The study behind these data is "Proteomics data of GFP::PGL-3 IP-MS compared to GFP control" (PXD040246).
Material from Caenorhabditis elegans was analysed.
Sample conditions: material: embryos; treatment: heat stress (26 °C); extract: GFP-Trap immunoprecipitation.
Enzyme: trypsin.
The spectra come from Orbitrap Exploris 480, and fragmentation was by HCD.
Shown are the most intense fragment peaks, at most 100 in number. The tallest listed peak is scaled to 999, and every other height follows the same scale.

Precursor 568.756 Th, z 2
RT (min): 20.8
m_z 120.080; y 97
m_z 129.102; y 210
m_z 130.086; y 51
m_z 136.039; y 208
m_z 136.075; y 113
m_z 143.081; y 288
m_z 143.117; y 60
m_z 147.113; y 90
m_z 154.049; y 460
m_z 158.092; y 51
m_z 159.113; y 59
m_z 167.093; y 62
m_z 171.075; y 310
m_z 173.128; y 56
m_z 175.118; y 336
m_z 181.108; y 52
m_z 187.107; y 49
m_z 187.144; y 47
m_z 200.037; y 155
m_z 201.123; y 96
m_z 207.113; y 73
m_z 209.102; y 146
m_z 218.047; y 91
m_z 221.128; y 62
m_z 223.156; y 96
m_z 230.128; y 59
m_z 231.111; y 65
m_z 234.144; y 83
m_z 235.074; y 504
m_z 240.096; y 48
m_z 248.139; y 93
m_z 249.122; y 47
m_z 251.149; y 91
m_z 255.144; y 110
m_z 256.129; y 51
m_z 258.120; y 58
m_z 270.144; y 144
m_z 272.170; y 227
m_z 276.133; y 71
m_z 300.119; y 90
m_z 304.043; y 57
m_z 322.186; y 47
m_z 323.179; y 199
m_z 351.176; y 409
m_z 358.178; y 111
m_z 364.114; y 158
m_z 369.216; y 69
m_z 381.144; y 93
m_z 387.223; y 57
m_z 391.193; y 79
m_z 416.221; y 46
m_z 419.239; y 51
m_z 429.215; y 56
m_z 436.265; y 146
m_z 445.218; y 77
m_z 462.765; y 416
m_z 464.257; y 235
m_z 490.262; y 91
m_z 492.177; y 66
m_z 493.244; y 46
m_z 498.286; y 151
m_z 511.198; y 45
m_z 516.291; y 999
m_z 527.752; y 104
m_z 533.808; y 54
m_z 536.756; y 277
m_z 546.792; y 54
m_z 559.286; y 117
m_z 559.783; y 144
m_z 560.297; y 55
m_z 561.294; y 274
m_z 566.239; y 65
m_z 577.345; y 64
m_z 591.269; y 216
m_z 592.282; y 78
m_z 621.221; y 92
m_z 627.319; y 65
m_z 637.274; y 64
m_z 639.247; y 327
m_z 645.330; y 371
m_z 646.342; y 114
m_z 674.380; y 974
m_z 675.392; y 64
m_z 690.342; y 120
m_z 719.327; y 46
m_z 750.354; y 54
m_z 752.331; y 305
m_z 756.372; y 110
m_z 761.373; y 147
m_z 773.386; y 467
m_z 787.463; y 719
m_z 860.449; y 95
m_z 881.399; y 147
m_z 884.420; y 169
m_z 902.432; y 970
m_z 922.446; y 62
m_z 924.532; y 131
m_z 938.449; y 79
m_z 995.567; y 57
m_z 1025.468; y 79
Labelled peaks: 175.118 (y1), 272.170 (y2), 419.239 (y3), 516.291 (y4), 645.330 (y5), 773.386 (y6), 902.432 (y7), 235.074 (b2), 364.114 (b3), 492.177 (b4), 621.221 (b5), 158.092 (y1-NH3), 255.144 (y2-NH3), 627.319 (y5-H2O), 756.372 (y6-NH3), 884.420 (y7-H2O), 171.075 (b2-CH4SO), 300.119 (b3-CH4SO), 536.756 (parent-CH4SO^2), 120.080 (imm. F)
Suggested sequence: SM[Oxidation]EQEPFPR
Chance of being right: 99%
Also possible: none close
Formula: C48H73N13O17S
Theoretical neutral mass: 1135.4968 Da
Bond coverage: 7 of 8
Measured neutral mass: 1135.497 Da